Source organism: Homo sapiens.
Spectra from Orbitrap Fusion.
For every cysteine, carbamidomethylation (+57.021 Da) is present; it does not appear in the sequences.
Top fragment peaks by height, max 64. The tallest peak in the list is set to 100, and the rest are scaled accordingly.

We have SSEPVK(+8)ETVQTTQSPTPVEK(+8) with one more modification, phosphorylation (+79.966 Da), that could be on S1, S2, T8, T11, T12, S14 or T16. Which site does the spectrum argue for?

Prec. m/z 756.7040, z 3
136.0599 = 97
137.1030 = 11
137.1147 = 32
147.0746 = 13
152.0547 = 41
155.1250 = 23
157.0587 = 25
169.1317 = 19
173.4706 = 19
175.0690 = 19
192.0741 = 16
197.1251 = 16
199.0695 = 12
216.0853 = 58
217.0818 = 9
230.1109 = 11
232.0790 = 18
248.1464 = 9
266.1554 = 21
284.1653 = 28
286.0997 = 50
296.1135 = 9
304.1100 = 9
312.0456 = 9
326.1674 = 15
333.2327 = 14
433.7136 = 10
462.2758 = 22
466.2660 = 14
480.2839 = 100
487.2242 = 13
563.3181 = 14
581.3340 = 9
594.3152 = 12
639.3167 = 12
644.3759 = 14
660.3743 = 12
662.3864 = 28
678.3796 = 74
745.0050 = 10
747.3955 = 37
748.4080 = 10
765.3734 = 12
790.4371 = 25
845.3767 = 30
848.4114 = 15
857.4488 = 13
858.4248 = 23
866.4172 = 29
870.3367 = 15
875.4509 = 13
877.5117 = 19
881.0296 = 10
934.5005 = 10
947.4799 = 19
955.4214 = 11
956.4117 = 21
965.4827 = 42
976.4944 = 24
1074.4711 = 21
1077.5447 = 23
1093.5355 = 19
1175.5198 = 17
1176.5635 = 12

ion(s): y8++ at 487.2242 and y7 at 845.3767 | fits: S14 | does not fit: T12. Looking at y5 at 581.3340 and y6 at 678.3796, the match is with S14, not with T16. y8++ at 487.2242, y7 at 845.3767 and y9 at 1074.4711 will fit S14 but will not fit T11. S14 is the modified position, so the peptide reads SSEPVK(+8)ETVQTTQS(ph)PTPVEK(+8).

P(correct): 95%
Peak labels:
480.2839: y4
678.3796: y6
286.0997: b3-H2O
965.4827: b9
747.3955: y7-H3PO4
137.1147: y1-H2O
845.3767: y7
866.4172: b8
662.3864: internal PVK(+8)ETV
284.1653: y2
157.0587: b2-H2O
976.4944: y9-H3PO4
1077.5447: y10-H3PO4
155.1250: y1
462.2758: y4-H2O
266.1554: y2-H2O
956.4117: y8-NH3
1074.4711: y9
169.1317: internal PV-CO
947.4799: b9-H2O
1093.5355: b10
175.0690: b2
1175.5198: y10
197.1251: internal PV
848.4114: b8-H2O
326.1674: internal EPV
333.2327: internal PVK(+8)
563.3181: y5-H2O
466.2660: internal VK(+8)ET
147.0746: a2
875.4509: y8-H3PO4
487.2242: y8++
199.0695: internal SE-H2O
765.3734: b7
639.3167: b12-H2O++
660.3743: y6-H2O
1176.5635: b11-H2O
955.4214: y8-H2O
230.1109: internal QT
748.4080: y7-H3PO4 isotope
433.7136: b8++
217.0818: internal SE
304.1100: b3
581.3340: y5